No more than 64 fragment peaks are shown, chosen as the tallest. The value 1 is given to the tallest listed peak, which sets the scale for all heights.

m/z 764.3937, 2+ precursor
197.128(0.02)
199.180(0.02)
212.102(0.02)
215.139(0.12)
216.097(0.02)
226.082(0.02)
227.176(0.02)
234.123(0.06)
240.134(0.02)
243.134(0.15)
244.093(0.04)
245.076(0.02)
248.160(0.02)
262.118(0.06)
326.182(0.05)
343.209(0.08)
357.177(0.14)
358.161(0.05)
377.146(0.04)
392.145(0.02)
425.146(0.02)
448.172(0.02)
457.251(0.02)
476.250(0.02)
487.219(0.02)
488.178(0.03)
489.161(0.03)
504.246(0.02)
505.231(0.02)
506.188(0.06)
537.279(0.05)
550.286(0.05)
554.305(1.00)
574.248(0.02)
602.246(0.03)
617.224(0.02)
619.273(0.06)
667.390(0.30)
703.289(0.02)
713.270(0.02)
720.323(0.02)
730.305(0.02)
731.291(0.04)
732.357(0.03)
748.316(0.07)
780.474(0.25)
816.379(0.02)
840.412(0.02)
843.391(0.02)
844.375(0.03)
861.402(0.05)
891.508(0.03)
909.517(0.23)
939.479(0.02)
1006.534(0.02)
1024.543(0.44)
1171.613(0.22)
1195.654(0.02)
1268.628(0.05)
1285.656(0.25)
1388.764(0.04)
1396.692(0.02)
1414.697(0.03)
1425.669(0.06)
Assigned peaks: int LI-CO at 199.180, int PN at 212.102, a2+ at 215.139, int EN-CO at 216.097, int EN-H2O at 226.082, int LI at 227.176, int NF-CO at 234.123, b2+ at 243.134, int EN at 244.093, int DE at 245.076, int NF at 262.118, y3-NH3+ at 326.182, y3+ at 343.209, b3+ at 357.177, int DEL at 358.161, int NFD at 377.146, int FDE at 392.145, y4+ at 457.251, a4+ at 476.250, b4-NH3+ at 487.219, b4+ at 504.246, int FDEL at 505.231, int ENFD at 506.188, y5-NH3+ at 537.279, y5+ at 554.305, b5-NH3+ at 602.246, b5+ at 619.273, y6+ at 667.390, a6+ at 720.323, b6-H2O+ at 730.305, b6-NH3+ at 731.291, b6+ at 748.316, y7+ at 780.474, b7-H2O+ at 843.391, b7-NH3+ at 844.375, b7+ at 861.402, y8-H2O+ at 891.508, y8+ at 909.517, y9-H2O+ at 1006.534, y9+ at 1024.543, y10+ at 1171.613, y11-NH3+ at 1268.628, y11+ at 1285.656, y12-H2O+ at 1396.692, y12+ at 1414.697
Candidate: IENFDELIPNPAR [high]
PTMs: none | Theoretical neutral mass: 1526.7729 Da | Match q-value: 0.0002 | Organism: Saccharomyces cerevisiae | Observed mass: 1526.773 Da | Order not fixed by the main ion series: P11-R13

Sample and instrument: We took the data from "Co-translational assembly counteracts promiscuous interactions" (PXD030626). The sample derives from Saccharomyces cerevisiae. Sample details: material: affinity pull-down eluate. Digestion was done with trypsin. Tandem mass spectra were obtained on Orbitrap Fusion Lumos. Fragment m/z values are singly charged equivalents where a charge could be assigned, and as recorded otherwise.